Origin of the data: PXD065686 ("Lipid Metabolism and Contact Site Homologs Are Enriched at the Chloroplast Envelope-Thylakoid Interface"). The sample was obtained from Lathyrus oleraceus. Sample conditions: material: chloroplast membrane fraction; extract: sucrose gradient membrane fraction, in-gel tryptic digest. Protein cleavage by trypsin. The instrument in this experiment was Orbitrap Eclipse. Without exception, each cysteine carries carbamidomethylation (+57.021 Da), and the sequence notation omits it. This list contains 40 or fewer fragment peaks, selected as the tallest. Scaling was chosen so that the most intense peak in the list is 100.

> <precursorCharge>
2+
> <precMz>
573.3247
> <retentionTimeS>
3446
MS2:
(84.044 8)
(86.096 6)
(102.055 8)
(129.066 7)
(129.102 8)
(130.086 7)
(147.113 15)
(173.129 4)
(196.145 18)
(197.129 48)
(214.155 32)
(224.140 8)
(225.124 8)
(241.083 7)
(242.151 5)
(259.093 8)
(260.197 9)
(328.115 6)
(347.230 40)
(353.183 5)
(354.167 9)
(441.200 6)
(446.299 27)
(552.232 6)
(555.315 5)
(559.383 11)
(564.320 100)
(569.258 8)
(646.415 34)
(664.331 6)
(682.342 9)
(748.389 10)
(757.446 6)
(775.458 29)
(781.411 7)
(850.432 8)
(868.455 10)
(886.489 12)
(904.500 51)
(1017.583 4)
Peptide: QIEESIVSLK (99%)
PTMs: none
Elemental formula: C50H88N12O18
Explained intensity: 78%
Backbone bonds with an ion: 9 of 9
From protein: Major facilitator superfamily (MFS) profile domain-containing protein (KIW84_075686, A0A9D4VW02)
Position in protein: 321-330
Species: Pisum sativum
Observed mass: 1144.635 Da
Residues the ladder does not order: none
Identified fragments: parent-H2O++ = 564.320, y8 = 904.500, y3 = 347.230, y6 = 646.415, a2 = 214.155, y7 = 775.458, y4 = 446.299, y1 = 147.113, y8-H2O = 886.489, y5 = 559.383, y2 = 260.197, b3-NH3 = 354.167, b6-H2O = 682.342, b2-H2O = 224.140, int(EE) = 259.093, y1-H2O = 129.102, immonium E-H2O = 84.044, immonium E = 102.055, b2-NH3 = 225.124, b5-H2O = 569.258, b7-H2O = 781.411, y1-NH3 = 130.086, int(EE-H2O) = 241.083, immonium L/I = 86.096, y7-H2O = 757.446, b2 = 242.151, b3-H2O = 353.183, y9 = 1017.583